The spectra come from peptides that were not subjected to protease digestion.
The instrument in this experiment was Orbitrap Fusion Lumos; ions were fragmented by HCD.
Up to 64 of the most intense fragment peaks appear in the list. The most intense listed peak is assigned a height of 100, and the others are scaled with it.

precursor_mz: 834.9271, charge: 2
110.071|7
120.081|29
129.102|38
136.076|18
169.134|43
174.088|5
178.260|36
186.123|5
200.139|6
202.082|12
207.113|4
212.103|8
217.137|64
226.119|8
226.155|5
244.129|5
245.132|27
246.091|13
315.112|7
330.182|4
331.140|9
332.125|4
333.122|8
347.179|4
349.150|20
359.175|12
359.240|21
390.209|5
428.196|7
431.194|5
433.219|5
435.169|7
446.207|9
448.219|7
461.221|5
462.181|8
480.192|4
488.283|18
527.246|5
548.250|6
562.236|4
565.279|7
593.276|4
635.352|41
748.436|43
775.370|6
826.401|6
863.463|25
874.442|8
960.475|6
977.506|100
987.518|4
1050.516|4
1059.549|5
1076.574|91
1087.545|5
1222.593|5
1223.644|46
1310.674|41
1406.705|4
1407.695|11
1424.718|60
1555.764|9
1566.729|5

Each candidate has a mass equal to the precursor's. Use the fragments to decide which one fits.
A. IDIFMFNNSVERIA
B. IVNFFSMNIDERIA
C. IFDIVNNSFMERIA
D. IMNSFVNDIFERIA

Answer: D (IMNSFVNDIFERIA). Per candidate, the matched b and y ions number 3 for A, 3 for B, 4 for C and 15 for D.

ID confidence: confident, 99%
Fragment assignments: 977.506 is y8, 1076.574 is y9, 217.137 is a2, 1424.718 is y12, 1223.644 is y10, 748.436 is y6, 1310.674 is y11, 635.352 is y5, 120.081 is immonium F, 245.132 is b2, 863.463 is y7, 359.240 is y3, 349.150 is NSF internal, 488.283 is y4, 246.091 is MN internal, 359.175 is b3, 202.082 is NS internal, 1407.695 is y12-17, 446.207 is b4, 1555.764 is y13, 331.140 is NSF-18 internal, 333.122 is MNS internal, 448.219 is NSFV internal, 315.112 is MNS-18 internal, 428.196 is b4-18, 565.279 is a5, 960.475 is y8-17, 1059.549 is y9-17, 174.088 is NS-28 internal, 433.219 is FER internal, 480.192 is MNSF internal, 1406.705 is y12-18, 593.276 is b5